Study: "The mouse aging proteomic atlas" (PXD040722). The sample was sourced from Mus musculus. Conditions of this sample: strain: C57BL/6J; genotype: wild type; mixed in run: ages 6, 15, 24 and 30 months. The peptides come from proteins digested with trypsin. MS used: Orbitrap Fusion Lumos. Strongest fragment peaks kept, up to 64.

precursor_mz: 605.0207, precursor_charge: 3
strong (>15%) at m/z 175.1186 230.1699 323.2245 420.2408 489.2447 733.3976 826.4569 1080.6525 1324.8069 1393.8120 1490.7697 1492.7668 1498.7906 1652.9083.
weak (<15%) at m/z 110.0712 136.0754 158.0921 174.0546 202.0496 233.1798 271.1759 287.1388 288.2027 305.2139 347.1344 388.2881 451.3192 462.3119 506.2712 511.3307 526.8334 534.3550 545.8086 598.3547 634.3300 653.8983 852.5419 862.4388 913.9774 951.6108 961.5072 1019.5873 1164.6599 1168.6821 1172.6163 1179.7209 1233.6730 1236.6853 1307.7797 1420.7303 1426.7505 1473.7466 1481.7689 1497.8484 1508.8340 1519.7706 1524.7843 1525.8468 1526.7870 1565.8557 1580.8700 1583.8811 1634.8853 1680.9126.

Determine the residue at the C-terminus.
Residue: arginine (R).

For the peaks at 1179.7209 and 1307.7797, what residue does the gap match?
Gap: 128.0588 | Match: glutamine (Q) | Residue mass: 128.0586

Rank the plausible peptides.
(tmtpro)-DK(tmtpro)VEVQW(diox)LR, 0.90

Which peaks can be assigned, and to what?
175.1186 → y1 +R
288.2027 → y2 +L
506.2712 → y3 +W(diox)
634.3300 → y4 +Q
733.3976 → y5 +V
862.4388 → y6 +E
961.5072 → y7 +V
1393.8120 → y8 +K(tmtpro)
420.2408 → b1 +(tmtpro)-D
852.5419 → b2 +K(tmtpro)
951.6108 → b3 +V
1080.6525 → b4 +E
1179.7209 → b5 +V
1307.7797 → b6 +Q
1525.8468 → b7 +W(diox)
158.0921 → y1-NH3
271.1759 → y2-NH3
489.2447 → y3-NH3
1508.8340 → b7-NH3
1497.8484 → a7
347.1344 → internal QW(diox)
305.2139 → cleaved tag

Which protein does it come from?
Titin (Ttn, A2ASS6), residues 14727 to 14735.

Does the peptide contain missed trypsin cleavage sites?
1, namely after K2.

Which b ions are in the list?
b1, b2, b3, b4, b5, b6 and b7.